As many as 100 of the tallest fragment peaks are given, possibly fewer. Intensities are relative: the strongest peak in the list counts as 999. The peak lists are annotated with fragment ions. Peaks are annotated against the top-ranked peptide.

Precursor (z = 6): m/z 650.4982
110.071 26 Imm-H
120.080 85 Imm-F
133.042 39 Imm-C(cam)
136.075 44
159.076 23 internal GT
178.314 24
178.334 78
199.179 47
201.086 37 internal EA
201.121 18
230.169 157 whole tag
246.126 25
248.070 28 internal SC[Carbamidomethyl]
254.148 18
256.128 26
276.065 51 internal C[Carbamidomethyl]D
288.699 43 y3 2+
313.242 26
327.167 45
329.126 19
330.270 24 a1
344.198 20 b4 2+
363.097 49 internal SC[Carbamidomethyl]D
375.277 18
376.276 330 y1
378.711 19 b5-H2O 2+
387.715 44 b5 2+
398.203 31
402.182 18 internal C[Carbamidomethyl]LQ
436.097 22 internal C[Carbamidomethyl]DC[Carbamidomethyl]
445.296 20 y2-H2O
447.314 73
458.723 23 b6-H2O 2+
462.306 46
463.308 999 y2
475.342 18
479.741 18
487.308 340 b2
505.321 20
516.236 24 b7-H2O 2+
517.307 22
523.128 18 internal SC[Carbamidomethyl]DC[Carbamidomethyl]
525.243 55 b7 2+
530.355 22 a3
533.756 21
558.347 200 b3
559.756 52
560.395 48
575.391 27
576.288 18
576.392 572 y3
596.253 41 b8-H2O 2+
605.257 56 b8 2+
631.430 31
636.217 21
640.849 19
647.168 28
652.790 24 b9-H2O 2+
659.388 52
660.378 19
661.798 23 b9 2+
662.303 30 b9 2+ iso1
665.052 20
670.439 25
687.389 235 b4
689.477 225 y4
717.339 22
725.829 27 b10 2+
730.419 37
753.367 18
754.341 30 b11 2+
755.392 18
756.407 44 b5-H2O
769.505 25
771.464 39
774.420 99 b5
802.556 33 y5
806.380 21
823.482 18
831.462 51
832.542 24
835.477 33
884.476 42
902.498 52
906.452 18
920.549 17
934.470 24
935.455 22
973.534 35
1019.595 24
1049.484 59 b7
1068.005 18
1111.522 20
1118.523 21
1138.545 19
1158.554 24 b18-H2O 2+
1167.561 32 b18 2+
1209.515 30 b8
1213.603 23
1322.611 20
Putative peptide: K[TMT6plex]EAESC[Carbamidomethyl]DC[Carbamidomethyl]LQGFQLTHSLGGGTGSGMGTLLISK[TMT6plex], 55%; K[TMT6plex]EAESC[Carbamidomethyl]DC[Carbamidomethyl]LQGFQLTHSLGGGTGSGMGTLLLSK[TMT6plex], 25%; [TMT6plex]-KEAESC[Carbamidomethyl]DC[Carbamidomethyl]LQGFQLTHSLGGGTGSGMGTLLISK[TMT6plex], 5%

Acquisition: This one is from Homo sapiens. The protein sample was treated with trypsin for digestion. Acquisition: HCD on Orbitrap Fusion Lumos.